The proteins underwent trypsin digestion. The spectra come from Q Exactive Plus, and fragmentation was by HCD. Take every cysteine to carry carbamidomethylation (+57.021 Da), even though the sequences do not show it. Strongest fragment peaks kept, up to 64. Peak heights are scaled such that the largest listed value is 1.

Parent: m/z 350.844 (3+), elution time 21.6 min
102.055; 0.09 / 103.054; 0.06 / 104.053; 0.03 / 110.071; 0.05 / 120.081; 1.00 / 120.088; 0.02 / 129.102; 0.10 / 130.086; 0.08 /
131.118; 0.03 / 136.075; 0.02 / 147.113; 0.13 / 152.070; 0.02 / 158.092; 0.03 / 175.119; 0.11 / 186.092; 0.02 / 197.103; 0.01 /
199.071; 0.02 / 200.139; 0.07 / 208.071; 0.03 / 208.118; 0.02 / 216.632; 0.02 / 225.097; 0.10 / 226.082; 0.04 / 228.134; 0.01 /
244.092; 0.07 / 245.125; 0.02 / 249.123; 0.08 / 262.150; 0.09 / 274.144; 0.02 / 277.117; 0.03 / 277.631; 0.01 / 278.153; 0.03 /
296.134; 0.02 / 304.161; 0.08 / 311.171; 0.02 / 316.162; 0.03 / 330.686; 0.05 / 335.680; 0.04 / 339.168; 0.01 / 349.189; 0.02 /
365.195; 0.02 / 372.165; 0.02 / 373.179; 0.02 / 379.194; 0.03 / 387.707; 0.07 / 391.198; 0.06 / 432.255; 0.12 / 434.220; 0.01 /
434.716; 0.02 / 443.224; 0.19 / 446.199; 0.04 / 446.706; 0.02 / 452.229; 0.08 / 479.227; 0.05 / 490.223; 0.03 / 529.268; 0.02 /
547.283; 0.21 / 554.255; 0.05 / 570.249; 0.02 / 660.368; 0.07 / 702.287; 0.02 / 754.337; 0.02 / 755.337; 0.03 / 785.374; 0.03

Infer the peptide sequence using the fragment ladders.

The precursor sits at m/z 350.844 with charge 3+, so the neutral mass is 1049.510 Da.

From a start of water plus a proton (19.018), the y ions read from the C-terminal end:
y1 175.119: +156.101 = R
y2 304.161: +129.042 = E
y3 432.255: +128.094 = K
y4 547.283: +115.028 = D
y5 660.368: +113.085 = L/I
Last y ion to MH+: 390.15 = a gap, not read here

Together the steps give <gap 390.15>LDKER, with each open stretch written as its mass. Read L as L or I.

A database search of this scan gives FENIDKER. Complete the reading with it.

390.15: FEN, 390.154 by calculation
Peptide mass: 1049.514 Da (calculated).

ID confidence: 0.99
Peak labels: 102.055 (immonium E) | 120.081 (immonium F) | 158.092 (y1-NH3) | 175.119 (y1) | 200.139 (int(NI-CO)) | 208.118 (y3-NH3 2+) | 216.632 (y3 2+) | 226.082 (int(EN-H2O)) | 228.134 (int(NI)) | 244.092 (int(EN)) | 249.123 (a2) | 274.144 (y4 2+) | 277.117 (b2) | 304.161 (y2) | 330.686 (y5 2+) | 379.194 (y6-NH3 2+) | 387.707 (y6 2+) | 432.255 (y3) | 443.224 (y7-H2O 2+) | 452.229 (y7 2+) | 529.268 (y4-H2O) | 547.283 (y4) | 660.368 (y5)